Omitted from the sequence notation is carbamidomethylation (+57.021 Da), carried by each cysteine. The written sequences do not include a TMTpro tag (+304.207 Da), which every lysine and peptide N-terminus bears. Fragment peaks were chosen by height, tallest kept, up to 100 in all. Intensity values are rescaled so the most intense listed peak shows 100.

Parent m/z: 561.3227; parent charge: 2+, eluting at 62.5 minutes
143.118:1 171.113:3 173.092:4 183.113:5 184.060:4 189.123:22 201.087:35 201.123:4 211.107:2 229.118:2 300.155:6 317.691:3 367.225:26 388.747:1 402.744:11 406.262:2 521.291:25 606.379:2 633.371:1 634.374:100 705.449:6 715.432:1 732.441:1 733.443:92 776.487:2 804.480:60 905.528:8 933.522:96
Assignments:
- y2 +VA, 189.123
- b1 +T, 406.262
- b2 +D, 521.291
- b3 +L, 634.374
- b4 +V, 733.443
- b5 +A, 804.480
- b6 +E, 933.522
- y2-H2O, 171.113
- y3-H2O, 300.155
- b4-H2O, 715.432
- a3, 606.379
- a4, 705.449
- a5, 776.487
- a6, 905.528
- internal AE-CO, 173.092
- internal AE, 201.087
- internal DL-CO, 201.123
- internal DL, 229.118
Plausible peptides:
1. TDLVAEVA, probability 0.99
Mods: only the fixed ones | Molecular formula: C43[13C]7H85N9[15N]2O17 | Calculated mass: 1120.6300 Da | Matched intensity: 89% | Cleavages seen: 6 of 7 | Protein match: Ankyrin-2 (Ank2, Q8C8R3) | Protein positions: 2455-2462 | Taxon: Mus musculus | Peptide ends: one end was not made by the enzyme

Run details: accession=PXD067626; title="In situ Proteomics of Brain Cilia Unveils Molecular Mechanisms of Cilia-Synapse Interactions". Material from Mus musculus was analysed. Sample conditions: extract: streptavidin-enriched biotinylated proteins; fraction: fraction 1. Protease: trypsin. Fragmentation was done with HCD.